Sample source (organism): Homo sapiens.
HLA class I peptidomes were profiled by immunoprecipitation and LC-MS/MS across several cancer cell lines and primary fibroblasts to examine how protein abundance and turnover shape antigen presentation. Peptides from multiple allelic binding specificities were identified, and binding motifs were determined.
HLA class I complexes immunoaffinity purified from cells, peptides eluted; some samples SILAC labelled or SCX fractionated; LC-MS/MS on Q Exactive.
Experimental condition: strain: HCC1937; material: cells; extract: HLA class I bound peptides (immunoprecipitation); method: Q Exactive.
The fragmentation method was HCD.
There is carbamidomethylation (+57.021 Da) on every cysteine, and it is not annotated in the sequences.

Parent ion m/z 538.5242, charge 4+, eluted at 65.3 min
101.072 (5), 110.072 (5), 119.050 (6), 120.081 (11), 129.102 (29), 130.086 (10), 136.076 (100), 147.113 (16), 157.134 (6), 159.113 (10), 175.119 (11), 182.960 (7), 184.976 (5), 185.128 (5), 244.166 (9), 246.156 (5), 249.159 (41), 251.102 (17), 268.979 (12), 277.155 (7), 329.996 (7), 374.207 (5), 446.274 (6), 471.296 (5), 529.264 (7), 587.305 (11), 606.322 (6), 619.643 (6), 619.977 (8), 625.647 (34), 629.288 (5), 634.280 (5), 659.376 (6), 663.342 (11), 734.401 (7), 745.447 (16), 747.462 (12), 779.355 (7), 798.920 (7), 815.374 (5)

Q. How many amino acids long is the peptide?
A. Its length is 18 residues.

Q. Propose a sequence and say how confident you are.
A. YLDYEKQHGTEKDVQAVK
ID confidence: high, 99%

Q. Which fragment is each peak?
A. {"136.08": "immonium Y", "249.16": "a2", "625.65": "y16^3", "129.10": "y1-18", "147.11": "y1", "663.34": "y17^3", "587.31": "y15^3", "130.09": "y1-17", "159.11": "y3^2", "734.40": "y13^2", "277.16": "b2", "798.92": "y14^2", "659.38": "y6", "606.32": "y11^2", "110.07": "immonium H", "101.07": "immonium Q"}

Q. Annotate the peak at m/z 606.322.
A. That's y11^2 at m/z 606.322, in other words the last 11 residues (HGTEKDVQAVK), charge 2+.